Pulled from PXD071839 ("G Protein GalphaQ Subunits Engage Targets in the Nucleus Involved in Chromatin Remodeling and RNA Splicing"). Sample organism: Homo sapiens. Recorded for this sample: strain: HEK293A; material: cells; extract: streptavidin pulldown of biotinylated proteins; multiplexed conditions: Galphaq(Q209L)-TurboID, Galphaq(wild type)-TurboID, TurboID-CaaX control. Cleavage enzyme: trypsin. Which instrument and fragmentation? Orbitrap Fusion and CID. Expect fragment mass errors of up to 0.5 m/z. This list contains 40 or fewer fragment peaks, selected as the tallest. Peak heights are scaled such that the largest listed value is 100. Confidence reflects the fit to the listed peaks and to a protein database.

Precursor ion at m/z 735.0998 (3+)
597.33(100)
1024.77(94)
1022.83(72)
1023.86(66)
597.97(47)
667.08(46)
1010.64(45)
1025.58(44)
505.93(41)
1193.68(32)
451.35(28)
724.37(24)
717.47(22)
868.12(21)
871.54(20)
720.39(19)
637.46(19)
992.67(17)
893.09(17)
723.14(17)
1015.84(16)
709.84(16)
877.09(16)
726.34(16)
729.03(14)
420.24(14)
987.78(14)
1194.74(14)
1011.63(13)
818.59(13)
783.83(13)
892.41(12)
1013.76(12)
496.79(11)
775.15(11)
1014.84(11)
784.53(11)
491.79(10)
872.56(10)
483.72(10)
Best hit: [TMTpro]-DK[TMTpro]GTPPQFSSVK[TMTpro]
ID confidence: 99%
Calculated mass: 2202.2830 Da
Precursor mass error: -2.5 ppm
Bond coverage: 6 of 11
Species: Homo sapiens
Precursor neutral mass: 2202.278 Da
What each peak is: 420.24: b1, 451.35: y1, 505.93: b4²⁺, 597.33: y8²⁺, 637.46: y3, 667.08: b7²⁺, 724.37: y4, 775.15: b9-H2O²⁺, 783.83: b9²⁺, 818.59: b10-H2O²⁺, 868.12: b11-H2O²⁺, 871.54: y5, 872.56: y5 isotope, 877.09: b11²⁺, 892.41: y11²⁺, 992.67: b4-H2O, 1010.64: b4, 1011.63: b4 isotope, 1193.68: y8, 1194.74: y8 isotope